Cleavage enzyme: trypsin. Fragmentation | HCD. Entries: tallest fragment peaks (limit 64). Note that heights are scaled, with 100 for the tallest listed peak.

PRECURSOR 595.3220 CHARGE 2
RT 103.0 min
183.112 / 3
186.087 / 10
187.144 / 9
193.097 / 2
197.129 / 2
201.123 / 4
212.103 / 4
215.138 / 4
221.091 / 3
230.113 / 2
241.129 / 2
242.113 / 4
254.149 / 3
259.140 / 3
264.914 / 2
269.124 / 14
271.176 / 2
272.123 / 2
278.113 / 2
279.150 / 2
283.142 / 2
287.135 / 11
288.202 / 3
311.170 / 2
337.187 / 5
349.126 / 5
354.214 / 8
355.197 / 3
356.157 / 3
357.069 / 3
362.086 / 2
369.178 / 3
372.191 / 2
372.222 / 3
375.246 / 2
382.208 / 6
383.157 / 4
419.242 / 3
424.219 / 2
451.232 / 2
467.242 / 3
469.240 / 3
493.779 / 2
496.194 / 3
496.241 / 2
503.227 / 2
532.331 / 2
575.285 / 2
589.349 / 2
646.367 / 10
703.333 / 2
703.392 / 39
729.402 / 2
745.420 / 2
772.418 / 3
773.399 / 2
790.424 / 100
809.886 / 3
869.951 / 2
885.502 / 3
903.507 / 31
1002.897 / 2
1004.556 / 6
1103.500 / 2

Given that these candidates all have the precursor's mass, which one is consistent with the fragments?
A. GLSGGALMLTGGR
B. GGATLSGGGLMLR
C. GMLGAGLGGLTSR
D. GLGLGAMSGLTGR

The peptide is GGATLSGGGLMLR (B). b and y ions that find a matching peak: 1 for A, 11 for B, 0 for C and 0 for D.

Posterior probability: 0.99
Peaks accounted for: 183.112 -> int(LS-H2O), 186.087 -> b3, 187.144 -> int(TL-CO), 197.129 -> int(TL-H2O), 201.123 -> int(LS), 212.103 -> int(GAT-H2O), 215.138 -> int(TL), 230.113 -> int(GAT), 259.140 -> a4, 269.124 -> b4-H2O, 271.176 -> y2-NH3, 287.135 -> b4, 288.202 -> y2, 382.208 -> b5-H2O, 419.242 -> y3, 469.240 -> b6-H2O, 493.779 -> y10-H2O 2+, 532.331 -> y4, 589.349 -> y5, 646.367 -> y6, 703.392 -> y7, 772.418 -> y8-H2O, 773.399 -> y8-NH3, 790.424 -> y8, 885.502 -> y9-H2O, 903.507 -> y9, 1004.556 -> y10